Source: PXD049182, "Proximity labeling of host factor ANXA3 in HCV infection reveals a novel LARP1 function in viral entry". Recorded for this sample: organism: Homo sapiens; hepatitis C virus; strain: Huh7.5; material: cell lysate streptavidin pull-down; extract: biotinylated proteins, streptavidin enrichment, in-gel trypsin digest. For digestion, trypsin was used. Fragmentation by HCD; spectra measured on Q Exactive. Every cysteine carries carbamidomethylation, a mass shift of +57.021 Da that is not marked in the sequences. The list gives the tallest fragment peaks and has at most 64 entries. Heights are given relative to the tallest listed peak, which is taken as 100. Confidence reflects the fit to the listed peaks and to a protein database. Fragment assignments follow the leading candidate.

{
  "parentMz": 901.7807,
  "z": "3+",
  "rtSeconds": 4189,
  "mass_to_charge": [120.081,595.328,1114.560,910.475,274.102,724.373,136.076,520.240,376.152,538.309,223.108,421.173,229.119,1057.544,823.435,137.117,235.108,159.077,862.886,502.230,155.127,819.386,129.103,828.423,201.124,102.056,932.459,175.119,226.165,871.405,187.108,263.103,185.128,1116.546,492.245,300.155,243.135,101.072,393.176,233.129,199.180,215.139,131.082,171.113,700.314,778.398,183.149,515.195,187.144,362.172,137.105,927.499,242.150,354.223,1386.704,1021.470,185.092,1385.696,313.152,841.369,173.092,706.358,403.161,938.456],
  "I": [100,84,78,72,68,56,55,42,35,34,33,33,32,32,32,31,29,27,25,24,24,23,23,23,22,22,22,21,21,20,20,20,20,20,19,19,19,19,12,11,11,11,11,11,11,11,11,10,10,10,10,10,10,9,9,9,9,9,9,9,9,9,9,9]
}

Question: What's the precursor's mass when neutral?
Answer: In daltons, 2702.320, from (m/z − 1.00728) × 3.

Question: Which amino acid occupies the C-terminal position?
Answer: Lysine, symbol K.

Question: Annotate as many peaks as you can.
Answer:
* 155.127 = y1
* 226.165 = y2
* 354.223 = y3
* 538.309 = y5
* 595.328 = y6
* 724.373 = y7
* 823.435 = y8
* 910.475 = y9
* 1057.544 = y10
* 1114.560 = y11
* 1385.696 = y14
* 159.077 = b2
* 274.102 = b3
* 421.173 = b4
* 520.240 = b5
* 819.386 = b8
* 932.459 = b9
* 137.117 = y1-H2O
* 706.358 = y7-H2O
* 403.161 = b4-H2O
* 502.230 = b5-H2O
* 131.082 = a2
* 393.176 = a4
* 492.245 = a5
* 171.113 = internal-IG
* 185.092 = internal-PS
* 185.128 = internal-AI
* 187.108 = internal-SV
* 187.144 = internal-TL-CO
* 201.124 = internal-VE-CO
* 215.139 = internal-TL
* 229.119 = internal-VE
* 235.108 = internal-FS
* 242.150 = internal-AIG
* 263.103 = internal-DF
* 300.155 = internal-VEA
* 313.152 = internal-PSQ
* 362.172 = internal-DFV
* 101.072 = Imm-Q
* 102.056 = Imm-E
* 120.081 = Imm-F
* 1386.704 = y14 isotope

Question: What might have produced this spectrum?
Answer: SADFVVEAIGDDVGTLGFSVEGPSQAK[+8.0142]
Confidence in the match: 99%

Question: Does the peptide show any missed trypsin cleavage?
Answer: No missed cleavages.

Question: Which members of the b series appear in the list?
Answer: b2, b3, b4, b5, b8 and b9.

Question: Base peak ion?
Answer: The ion Imm-F gives the peak at m/z 120.081; it corresponds to the immonium ion of phenylalanine.

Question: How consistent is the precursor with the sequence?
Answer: Calculated m/z: 901.7795; error: +1.3 ppm.